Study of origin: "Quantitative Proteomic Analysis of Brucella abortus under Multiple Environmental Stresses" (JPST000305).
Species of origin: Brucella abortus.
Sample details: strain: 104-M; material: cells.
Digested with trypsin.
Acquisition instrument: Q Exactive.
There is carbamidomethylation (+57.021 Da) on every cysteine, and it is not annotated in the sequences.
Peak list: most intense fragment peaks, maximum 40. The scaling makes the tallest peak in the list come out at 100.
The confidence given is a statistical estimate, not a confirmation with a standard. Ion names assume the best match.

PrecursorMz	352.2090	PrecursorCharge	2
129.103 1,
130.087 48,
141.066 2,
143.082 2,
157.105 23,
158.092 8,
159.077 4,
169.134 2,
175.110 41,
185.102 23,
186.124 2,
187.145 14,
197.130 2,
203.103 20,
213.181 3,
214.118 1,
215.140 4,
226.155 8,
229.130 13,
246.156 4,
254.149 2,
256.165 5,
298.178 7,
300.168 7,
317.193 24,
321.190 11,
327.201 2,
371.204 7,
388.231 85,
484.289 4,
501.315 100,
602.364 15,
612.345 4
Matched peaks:
ion	m/z
y2 +AR	246.16
y3 +A	317.19
y4 +A	388.23
y5 +L	501.32
y6 +T	602.36
b2 +TT	203.10
y1-NH3	158.09
y2-NH3	229.13
y3-NH3	300.17
y4-NH3	371.20
y5-NH3	484.29
b3-H2O	298.18
a2	175.11
internal AA	143.08
internal TL-CO	187.15
internal TL-H2O	197.13
internal AAA	214.12
internal TL	215.14
internal LAA	256.17
internal LAAA	327.20
Putative peptide: TTLAAAR
Estimated probability: 99%
Mods: none | Elemental formula: C29H54N10O10 | Monoisotopic mass: 702.4024 Da | Explained intensity: 73% | Bonds covered: 5 of 6 | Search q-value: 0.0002 | From protein: Large-conductance mechanosensitive channel (mscL, Q57F40) | Residues: 65-71 | Taxon: Brucella abortus | Measured neutral mass: 702.403 Da | Residues whose order the peaks leave open: A6-R7